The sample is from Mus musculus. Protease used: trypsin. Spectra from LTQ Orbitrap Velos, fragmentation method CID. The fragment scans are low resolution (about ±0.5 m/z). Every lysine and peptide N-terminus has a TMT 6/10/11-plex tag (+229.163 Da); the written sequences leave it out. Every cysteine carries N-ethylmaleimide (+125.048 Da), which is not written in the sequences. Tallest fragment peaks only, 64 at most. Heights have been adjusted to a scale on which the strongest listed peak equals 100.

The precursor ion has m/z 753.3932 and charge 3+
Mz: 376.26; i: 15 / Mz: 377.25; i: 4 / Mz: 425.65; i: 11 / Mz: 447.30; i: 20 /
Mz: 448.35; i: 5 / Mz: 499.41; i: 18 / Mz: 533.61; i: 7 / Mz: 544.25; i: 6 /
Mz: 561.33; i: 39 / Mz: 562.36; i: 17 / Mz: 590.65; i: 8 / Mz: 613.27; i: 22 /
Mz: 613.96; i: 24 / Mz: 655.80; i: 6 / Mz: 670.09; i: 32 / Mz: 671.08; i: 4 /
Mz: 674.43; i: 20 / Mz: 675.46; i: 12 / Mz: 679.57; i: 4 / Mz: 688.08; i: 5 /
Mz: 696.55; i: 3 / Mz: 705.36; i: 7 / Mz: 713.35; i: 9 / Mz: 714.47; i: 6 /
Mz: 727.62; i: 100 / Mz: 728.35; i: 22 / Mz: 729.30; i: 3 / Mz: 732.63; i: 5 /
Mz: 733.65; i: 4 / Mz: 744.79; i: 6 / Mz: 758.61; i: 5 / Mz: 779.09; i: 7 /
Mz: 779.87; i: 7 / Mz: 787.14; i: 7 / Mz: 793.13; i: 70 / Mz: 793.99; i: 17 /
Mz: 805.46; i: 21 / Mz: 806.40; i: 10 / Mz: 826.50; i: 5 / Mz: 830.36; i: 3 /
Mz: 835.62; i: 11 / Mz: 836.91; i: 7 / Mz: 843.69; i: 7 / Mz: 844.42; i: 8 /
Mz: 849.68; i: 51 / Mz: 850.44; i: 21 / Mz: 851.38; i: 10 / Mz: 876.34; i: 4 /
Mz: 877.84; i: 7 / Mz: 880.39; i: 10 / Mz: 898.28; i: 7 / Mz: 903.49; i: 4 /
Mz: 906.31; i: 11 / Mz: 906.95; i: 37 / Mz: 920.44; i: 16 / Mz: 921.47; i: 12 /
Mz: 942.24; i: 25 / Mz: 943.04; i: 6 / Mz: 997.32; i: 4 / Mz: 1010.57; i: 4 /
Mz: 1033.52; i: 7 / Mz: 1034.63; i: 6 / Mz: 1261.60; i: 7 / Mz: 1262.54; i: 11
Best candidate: AALCHFCIDMLNAK (99%)
Formula: C95[13C]8H162N22[15N]2O26S3
Calculated monoisotopic mass: 2257.1463 Da
Mass error: +5.1 ppm
Bonds covered: 10 of 13
From protein: Alpha-soluble NSF attachment protein (Napa, Q9DB05)
Position in protein: 209-222
Precursor neutral mass: 2257.158 Da
Order not shown by the fragments: A1-C4
Fragment assignments:
* 376.26 = y1
* 377.25 = y1 M+1
* 425.65 = b5²⁺
* 447.30 = y2
* 448.35 = y2 M+1
* 499.41 = b6²⁺
* 561.33 = y3
* 562.36 = y3 M+1
* 613.27 = b7²⁺
* 670.09 = b8²⁺
* 674.43 = y4
* 713.35 = b4
* 727.62 = b9²⁺
* 793.13 = b10²⁺
* 805.46 = y5
* 806.40 = y5 M+1
* 849.68 = b11²⁺
* 903.49 = y6-NH3
* 906.31 = b12²⁺
* 920.44 = y6
* 921.47 = y6 M+1
* 942.24 = b13²⁺
* 1033.52 = y7
* 1261.60 = y8